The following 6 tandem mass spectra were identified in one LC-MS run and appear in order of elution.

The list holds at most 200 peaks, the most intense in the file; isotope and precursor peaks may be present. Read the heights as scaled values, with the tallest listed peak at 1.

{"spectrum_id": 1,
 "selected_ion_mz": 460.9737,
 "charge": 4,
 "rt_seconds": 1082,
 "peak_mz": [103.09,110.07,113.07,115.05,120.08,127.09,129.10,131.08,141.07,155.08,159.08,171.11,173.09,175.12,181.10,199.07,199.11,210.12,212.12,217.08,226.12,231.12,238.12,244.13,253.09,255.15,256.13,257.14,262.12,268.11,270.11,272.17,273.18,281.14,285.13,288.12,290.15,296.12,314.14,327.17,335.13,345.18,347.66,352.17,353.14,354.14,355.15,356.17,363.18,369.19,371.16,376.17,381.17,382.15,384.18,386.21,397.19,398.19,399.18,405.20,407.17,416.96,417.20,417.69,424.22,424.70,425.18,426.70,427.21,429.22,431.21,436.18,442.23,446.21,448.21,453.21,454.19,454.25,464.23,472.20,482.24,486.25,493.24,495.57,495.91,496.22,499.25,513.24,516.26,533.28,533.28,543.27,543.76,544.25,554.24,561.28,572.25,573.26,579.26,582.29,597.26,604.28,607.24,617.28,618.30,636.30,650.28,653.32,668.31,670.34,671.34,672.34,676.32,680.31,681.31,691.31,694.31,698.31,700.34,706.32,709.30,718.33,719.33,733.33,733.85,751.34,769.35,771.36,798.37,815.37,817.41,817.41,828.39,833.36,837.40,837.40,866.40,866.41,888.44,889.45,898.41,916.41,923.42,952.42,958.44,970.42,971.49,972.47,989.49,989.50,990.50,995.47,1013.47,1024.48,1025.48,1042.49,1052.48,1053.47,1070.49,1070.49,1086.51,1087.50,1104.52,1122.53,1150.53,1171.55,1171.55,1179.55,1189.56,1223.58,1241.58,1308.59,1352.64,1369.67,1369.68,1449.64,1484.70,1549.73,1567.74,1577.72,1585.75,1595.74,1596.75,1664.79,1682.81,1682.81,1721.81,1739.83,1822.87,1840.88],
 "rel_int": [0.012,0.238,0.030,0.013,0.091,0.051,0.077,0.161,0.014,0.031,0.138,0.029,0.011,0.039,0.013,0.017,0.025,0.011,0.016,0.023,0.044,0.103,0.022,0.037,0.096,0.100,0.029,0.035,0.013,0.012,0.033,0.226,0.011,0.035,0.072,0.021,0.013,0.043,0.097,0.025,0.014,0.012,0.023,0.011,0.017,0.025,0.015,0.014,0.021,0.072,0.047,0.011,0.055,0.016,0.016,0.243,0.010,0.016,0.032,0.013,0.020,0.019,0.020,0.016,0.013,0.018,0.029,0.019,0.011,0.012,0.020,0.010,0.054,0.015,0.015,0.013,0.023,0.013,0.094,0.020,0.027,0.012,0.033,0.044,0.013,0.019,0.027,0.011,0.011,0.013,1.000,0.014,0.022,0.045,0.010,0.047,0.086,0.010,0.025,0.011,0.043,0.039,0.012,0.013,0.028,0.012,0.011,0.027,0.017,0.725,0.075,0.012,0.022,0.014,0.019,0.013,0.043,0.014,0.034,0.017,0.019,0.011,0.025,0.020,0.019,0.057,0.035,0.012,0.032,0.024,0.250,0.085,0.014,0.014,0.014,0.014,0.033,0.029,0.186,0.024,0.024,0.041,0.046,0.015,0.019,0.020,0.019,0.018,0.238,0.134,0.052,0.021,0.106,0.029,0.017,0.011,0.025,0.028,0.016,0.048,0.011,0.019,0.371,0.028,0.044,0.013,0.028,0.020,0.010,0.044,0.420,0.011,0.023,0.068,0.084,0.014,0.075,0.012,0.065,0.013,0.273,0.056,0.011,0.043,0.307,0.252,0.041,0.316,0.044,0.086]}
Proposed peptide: TGPTDKHDTAFHFNPR
Chance of being right: 99%
Theoretical neutral mass: 1839.8652 Da
Cleavages seen: 15 of 15
Peaks accounted for:
110.07: imm H
120.08: imm F
127.09: internal-GP-CO
131.08: a(2)
141.07: b(2)-H2O
155.08: internal-GP
159.08: b(2)
171.11: internal-PT-CO
173.09: internal-TA
175.12: y(1)
181.10: internal-PT-H2O
199.07: internal-TD-H2O
199.11: internal-PT
217.08: internal-TD
238.12: b(3)-H2O
244.13: internal-DK
253.09: internal-HD
255.15: y(2)-NH3
256.13: b(3)
257.14: internal-FH-CO
262.12: internal-FN
270.11: internal-DTA-H2O
272.17: y(2)
273.18: y(2) 13C
285.13: internal-FH
288.12: internal-DTA
296.12: internal-PTD-H2O
314.14: internal-PTD
327.17: internal-TDK-H2O
345.18: internal-TDK
354.14: internal-HDT
369.19: b(7)^2
371.16: internal-GPTD
386.21: y(3)
399.18: internal-HFN
417.69: b(8)-H2O^2
425.18: internal-HDTA
426.70: b(8)^2
442.23: internal-PTDK
454.19: b(5)-H2O
472.20: b(5)
482.24: internal-TDKH
486.25: y(8)-H2O^2
495.57: y(12)^3
495.91: y(12)^3 13C
516.26: y(4)-NH3
533.28: y(4)
543.76: y(9)-H2O^2
544.25: y(9)-NH3^2
582.29: b(6)-H2O
653.32: y(5)-NH3
670.34: y(5)
671.34: y(5) 13C
733.85: y(12)-H2O^2
817.41: y(6)
888.44: y(7)
889.45: y(7) 13C
971.49: y(8)-H2O
972.47: y(8)-NH3
989.49: y(8)
990.50: y(8) 13C
1024.48: b(10)
1025.48: b(10) 13C
1086.51: y(9)-H2O
1087.50: y(9)-NH3
1104.52: y(9)
1171.55: b(11)
1223.58: y(10)-H2O
1241.58: y(10)
1308.59: b(12)
1352.64: y(11)-NH3
1369.67: y(11)
1484.70: y(12)
1567.74: y(13)-H2O
1585.75: y(13)
1664.79: y(14)-H2O
1682.81: y(14)
1721.81: y(15)-H2O
1739.83: y(15)
1840.88: precursor

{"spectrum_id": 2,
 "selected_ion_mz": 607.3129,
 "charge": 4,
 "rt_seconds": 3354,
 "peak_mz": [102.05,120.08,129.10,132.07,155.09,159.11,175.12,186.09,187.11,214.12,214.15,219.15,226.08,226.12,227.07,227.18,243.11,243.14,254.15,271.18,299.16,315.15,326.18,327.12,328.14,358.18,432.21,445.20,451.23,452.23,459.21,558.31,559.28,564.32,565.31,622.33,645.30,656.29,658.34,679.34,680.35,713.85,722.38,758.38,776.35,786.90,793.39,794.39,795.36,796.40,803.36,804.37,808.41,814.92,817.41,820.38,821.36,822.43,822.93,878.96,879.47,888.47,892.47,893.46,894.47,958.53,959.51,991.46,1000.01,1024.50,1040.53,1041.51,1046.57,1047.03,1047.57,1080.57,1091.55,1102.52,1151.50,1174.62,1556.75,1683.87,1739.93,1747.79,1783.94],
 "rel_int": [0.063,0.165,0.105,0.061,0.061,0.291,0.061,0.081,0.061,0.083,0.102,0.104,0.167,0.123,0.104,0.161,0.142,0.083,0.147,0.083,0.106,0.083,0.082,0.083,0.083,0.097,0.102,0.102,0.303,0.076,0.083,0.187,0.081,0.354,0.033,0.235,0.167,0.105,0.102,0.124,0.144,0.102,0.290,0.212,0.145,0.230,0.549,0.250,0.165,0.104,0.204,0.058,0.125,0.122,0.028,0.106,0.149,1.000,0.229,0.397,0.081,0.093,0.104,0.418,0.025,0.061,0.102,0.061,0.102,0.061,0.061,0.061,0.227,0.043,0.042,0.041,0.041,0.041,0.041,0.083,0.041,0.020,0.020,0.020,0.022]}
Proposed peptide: ANLENQIAEAEERGELAVRDAK
Chance of being right: 90%
Theoretical neutral mass: 2425.2197 Da
Cleavages seen: 8 of 21
Peaks accounted for:
102.05: imm E
129.10: y(1)-H2O
186.09: b(2)
271.18: a(3)
622.33: y(11)^2
713.85: y(13)-NH3^2
722.38: y(13)^2
786.90: y(14)^2
822.43: y(15)^2
822.93: y(15)^2 13C
878.96: y(16)^2
879.47: y(16)^2 13C
958.53: y(9)
1000.01: y(18)^2

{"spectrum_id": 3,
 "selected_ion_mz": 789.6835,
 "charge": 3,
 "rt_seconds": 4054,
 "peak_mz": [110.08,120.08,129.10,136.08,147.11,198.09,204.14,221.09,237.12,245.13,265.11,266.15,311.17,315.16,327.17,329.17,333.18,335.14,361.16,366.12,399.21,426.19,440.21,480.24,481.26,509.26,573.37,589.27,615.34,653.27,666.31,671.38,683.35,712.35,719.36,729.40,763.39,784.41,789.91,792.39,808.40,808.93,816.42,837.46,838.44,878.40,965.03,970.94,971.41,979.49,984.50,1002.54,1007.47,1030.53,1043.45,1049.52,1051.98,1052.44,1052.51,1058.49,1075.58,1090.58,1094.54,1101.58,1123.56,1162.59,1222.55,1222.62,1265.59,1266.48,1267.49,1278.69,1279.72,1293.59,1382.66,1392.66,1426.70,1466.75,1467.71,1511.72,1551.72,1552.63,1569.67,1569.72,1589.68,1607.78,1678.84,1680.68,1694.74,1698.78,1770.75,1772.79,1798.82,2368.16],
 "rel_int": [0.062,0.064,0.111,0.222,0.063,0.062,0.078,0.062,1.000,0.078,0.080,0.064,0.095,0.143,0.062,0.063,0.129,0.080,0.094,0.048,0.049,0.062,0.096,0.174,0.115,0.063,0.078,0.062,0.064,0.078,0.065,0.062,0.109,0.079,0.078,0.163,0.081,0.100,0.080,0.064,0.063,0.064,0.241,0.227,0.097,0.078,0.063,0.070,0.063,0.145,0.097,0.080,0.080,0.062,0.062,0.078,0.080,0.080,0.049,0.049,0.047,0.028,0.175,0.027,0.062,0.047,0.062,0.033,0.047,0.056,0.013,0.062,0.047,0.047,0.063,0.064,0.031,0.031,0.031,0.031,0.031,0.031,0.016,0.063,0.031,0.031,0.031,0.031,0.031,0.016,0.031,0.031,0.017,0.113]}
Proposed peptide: TYYGNAEGETC[+57.0215]HFPFLFEGK
Chance of being right: 90%
Theoretical neutral mass: 2366.0314 Da
Cleavages seen: 8 of 19
Peaks accounted for:
120.08: imm F
136.08: imm Y
147.11: y(1)
204.14: y(2)
237.12: a(2)
265.11: b(2)
333.18: y(3)
335.14: internal-YGN
480.24: y(4)
653.27: b(6)-NH3
837.46: y(7)
1043.45: y(18)-NH3^2
1051.98: y(18)^2
1382.66: y(11)
1511.72: y(12)
1551.72: y(13)-NH3

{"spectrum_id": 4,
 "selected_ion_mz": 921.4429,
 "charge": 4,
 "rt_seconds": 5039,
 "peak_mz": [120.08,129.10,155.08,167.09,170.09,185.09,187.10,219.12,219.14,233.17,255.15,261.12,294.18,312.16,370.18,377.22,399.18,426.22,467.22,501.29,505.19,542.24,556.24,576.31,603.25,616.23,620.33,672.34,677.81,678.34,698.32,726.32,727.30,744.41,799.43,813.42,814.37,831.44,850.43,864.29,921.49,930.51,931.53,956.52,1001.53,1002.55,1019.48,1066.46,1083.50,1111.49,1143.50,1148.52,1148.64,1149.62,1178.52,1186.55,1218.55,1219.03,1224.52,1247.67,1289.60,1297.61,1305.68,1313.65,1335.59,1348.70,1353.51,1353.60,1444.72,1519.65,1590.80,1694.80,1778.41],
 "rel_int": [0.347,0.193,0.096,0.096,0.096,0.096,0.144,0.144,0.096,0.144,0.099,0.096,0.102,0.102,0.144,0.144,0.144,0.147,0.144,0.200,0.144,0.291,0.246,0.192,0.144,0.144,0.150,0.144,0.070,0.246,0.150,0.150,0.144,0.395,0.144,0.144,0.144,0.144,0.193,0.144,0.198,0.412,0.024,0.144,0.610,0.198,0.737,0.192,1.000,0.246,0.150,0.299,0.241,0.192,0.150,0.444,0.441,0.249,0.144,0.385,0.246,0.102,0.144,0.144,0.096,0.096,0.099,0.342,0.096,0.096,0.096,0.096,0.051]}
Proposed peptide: KIGYNPASVAFVPISGWHGDNM[+15.9949]LEPSTNM[+15.9949]GWFK
Chance of being right: 90%
Theoretical neutral mass: 3681.7385 Da
Cleavages seen: 8 of 32
Peaks accounted for:
129.10: y(1)-H2O
294.18: y(2)
370.18: internal-NPAS
505.19: internal-NM[+15.9949]GW
542.24: y(9)^2
576.31: b(5)
678.34: internal-PISGWH
744.41: b(7)
813.42: b(8)-H2O
831.44: b(8)
930.51: b(9)
1001.53: b(10)
1066.46: y(9)-NH3
1083.50: y(9)
1186.55: y(21)-CH4SO^2
1218.55: y(21)^2
1247.67: b(12)

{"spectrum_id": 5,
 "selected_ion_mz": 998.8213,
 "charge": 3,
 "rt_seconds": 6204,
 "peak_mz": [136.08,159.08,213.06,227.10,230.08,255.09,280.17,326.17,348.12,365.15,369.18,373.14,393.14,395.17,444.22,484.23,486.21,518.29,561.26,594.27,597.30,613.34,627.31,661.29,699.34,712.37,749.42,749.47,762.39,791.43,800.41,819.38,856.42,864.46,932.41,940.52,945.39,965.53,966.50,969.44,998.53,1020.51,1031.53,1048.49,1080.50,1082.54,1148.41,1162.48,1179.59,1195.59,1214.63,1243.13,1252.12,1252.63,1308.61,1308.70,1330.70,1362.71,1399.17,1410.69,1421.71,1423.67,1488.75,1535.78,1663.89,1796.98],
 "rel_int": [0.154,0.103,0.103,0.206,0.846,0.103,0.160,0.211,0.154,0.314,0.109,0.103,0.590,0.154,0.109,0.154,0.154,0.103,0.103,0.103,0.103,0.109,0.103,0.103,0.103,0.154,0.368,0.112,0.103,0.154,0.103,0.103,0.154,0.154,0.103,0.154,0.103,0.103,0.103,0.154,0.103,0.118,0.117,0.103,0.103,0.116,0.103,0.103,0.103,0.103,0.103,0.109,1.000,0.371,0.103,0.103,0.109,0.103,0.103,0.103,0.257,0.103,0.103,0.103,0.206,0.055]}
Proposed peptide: DNYVPEVSALDQEIIEVDTDTKEMLK
Chance of being right: 90%
Theoretical neutral mass: 2993.4427 Da
Cleavages seen: 6 of 25
Peaks accounted for:
136.08: imm Y
230.08: b(2)
365.15: a(3)
393.14: b(3)
486.21: internal-LDQE
749.42: y(6)
1179.59: y(10)
1243.13: y(22)-H2O^2
1252.12: y(22)^2
1252.63: y(22)^2 13C
1421.71: y(12)

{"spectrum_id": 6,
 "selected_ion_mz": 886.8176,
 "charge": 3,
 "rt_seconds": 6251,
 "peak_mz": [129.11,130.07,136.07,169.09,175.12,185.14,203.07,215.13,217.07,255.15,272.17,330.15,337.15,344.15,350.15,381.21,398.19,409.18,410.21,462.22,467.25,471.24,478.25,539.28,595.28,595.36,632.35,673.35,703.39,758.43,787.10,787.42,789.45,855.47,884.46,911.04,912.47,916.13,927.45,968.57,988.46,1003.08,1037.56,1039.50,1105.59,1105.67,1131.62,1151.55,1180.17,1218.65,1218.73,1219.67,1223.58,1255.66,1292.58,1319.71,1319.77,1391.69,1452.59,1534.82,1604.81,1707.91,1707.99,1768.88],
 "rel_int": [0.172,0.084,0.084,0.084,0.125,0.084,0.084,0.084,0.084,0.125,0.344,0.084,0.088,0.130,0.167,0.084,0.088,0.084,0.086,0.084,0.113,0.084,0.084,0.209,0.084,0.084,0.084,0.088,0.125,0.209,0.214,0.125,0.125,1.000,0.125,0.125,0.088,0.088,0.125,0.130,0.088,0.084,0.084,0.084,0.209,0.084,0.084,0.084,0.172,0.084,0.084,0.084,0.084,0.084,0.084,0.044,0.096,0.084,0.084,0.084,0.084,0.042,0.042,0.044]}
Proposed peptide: WLPAGEALLQM[+15.9949]ITIHLPSPVTAQR
Chance of being right: 90%
Theoretical neutral mass: 2657.4363 Da
Cleavages seen: 8 of 23
Peaks accounted for:
175.12: y(1)
272.17: a(2)
381.21: internal-PSPV
539.28: internal-PAGEAL
758.43: y(7)
855.47: y(8)
968.57: y(9)
1003.08: y(18)^2
1131.62: y(21)^2
1319.77: y(12)
1707.91: y(15)

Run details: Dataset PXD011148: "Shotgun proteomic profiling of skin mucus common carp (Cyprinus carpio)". The sample originates from Cyprinus carpio. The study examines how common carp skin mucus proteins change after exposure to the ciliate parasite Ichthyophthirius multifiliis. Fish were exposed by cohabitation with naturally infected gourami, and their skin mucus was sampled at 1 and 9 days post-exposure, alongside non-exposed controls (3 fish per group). Proteins were cut into peptides with trypsin. The peptides were measured on TripleTOF 5600.